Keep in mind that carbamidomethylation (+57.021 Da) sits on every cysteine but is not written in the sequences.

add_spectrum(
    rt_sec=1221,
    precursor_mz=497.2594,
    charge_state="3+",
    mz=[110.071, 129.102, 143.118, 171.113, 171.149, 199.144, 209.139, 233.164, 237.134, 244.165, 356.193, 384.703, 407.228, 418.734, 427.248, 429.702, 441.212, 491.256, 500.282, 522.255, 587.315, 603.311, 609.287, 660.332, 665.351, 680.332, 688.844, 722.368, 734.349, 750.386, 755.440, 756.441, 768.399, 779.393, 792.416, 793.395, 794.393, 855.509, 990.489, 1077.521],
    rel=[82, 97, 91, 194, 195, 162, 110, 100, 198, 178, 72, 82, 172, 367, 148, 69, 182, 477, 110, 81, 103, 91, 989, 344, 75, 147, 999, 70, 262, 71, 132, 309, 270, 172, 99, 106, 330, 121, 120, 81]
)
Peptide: LGNKSPNGISDYPK
Confidence: very high
Formula: C65H104N18O22; Mass error: -0.6 ppm; Explained intensity: 61%
Labelled peaks: 129.10 (y1-H2O) | 143.12 (a2) | 171.11 (b2) | 244.17 (y2) | 356.19 (b7²⁺) | 384.70 (b8²⁺) | 407.23 (y3) | 491.26 (precursor-H2O³⁺) | 500.28 (b5) | 522.26 (y4) | 603.31 (y11²⁺) | 609.29 (y5) | 660.33 (y12²⁺) | 680.33 (y13-NH3²⁺) | 688.84 (y13²⁺) | 722.37 (y6) | 750.39 (b8-H2O) | 768.40 (b8) | 779.39 (y7) | 990.49 (y9) | 1077.52 (y10)

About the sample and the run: Spectra were acquired by HCD fragmentation. Source: synthetic peptides.